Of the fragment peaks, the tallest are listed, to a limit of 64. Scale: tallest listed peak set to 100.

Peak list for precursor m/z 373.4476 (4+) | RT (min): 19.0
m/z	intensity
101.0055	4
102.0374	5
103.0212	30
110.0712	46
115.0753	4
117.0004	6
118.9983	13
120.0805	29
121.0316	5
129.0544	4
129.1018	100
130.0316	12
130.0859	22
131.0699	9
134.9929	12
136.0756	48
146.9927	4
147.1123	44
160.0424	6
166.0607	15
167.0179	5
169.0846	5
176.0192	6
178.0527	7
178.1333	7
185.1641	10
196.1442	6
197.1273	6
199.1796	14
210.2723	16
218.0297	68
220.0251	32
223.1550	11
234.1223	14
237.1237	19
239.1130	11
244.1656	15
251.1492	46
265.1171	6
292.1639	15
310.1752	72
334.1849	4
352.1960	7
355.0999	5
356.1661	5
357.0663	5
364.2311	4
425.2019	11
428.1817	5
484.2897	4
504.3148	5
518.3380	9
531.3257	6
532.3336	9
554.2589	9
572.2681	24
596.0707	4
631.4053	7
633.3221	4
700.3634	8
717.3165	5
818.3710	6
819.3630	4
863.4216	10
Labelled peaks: 147.11 is y(1); 310.18 is y(2); 425.20 is y(3); 572.27 is y(4); 700.36 is y(5); 863.42 is y(6); 364.23 is b(3); 129.10 is y(1)-H2O; 130.09 is y(1)-NH3; 292.16 is y(2)-H2O; 554.26 is y(4)-H2O; 199.18 is a(2); 334.18 is int LHT-H2O; 352.20 is int LHT; 428.18 is int TYY; 110.07 is imm(H); 120.08 is imm(F); 136.08 is imm(Y)
Leading candidate: ILHTYYKFDYK, high
Mods: none
Molecular formula: C74H103N15O18
Source protein: Eukaryotic translation initiation factor 3 subunit C (Eif3c, Q8R1B4)
Protein's organism: Mus musculus

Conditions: The sample was taken from Mus musculus. Sample conditions: strain: C57BL/6; material: testis lysate; treatment: anti-TSSK2 immunoprecipitation; extract: co-immunoprecipitation on Protein G beads. Digested with trypsin. Fragmentation was carried out by HCD, with Q Exactive HF as the instrument.